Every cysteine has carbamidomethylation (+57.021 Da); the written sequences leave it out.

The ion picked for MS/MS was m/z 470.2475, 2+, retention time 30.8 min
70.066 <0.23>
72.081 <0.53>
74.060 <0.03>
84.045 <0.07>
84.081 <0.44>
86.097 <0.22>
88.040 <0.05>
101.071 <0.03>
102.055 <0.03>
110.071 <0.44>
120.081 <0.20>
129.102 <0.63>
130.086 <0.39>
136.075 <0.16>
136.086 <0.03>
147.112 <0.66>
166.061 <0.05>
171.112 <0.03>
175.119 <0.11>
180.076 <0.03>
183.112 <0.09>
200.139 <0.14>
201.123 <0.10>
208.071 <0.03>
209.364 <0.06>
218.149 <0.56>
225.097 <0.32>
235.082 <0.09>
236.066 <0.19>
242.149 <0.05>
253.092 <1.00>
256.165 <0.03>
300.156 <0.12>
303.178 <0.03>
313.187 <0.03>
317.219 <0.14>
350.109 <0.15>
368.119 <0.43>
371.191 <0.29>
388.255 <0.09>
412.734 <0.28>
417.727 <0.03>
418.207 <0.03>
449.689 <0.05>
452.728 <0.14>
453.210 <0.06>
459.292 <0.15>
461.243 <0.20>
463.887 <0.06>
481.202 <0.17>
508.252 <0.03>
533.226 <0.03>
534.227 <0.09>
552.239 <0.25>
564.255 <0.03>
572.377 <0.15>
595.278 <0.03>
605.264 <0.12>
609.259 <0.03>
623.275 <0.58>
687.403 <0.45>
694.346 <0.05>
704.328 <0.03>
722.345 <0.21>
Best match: DHDIAAVAK
Confidence: almost certain, 99%
Modifications: none
Formula: C40H66N12O14
Precursor error: -1.8 ppm
Backbone bonds with an ion: 8 of 8
Protein match: Phosphopantetheine adenylyltransferase (coaD, A0A9R0NTI5)
Precursor neutral mass: 938.480 Da
Annotation:
| m/z | ion |
|---|---|
| 253.09 | b2 |
| 147.11 | y1 |
| 129.10 | y1-18 |
| 623.28 | b6 |
| 218.15 | y2 |
| 72.08 | immonium V |
| 687.40 | y7 |
| 110.07 | immonium H |
| 84.08 | immonium K-17 |
| 368.12 | b3 |
| 130.09 | y1-17 |
| 225.10 | a2 |
| 371.19 | internal-DIAA |
| 412.73 | y8^2 |
| 552.24 | b5 |
| 86.10 | immonium L/I |
| 722.35 | b7 |
| 461.24 | precursor-18^2 |
| 481.20 | b4 |
| 459.29 | y5 |
| 350.11 | b3-18 |
| 572.38 | y6 |
| 200.14 | y2-18 |
| 317.22 | y3 |
| 300.16 | internal-DIA |
| 605.26 | b6-18 |
| 201.12 | y2-17 |
| 388.26 | y4 |
| 534.23 | b5-18 |
| 235.08 | b2-18 |
| 453.21 | a4 |
| 88.04 | a1 |
| 242.15 | internal-AAV |
| 694.35 | a7 |
| 704.33 | b7-18 |
| 595.28 | a6 |
| 171.11 | internal-AV |
| 256.17 | internal-IAA |
| 313.19 | internal-AAVA |

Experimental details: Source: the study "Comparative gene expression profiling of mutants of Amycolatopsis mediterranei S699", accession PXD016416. The biological material was derived from Amycolatopsis mediterranei S699. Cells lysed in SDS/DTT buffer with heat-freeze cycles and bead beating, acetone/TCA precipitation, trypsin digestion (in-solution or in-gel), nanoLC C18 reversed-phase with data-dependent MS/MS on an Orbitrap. Conditions of this sample: material: cells. Protein digestion was performed with trypsin. Recorded on Q Exactive.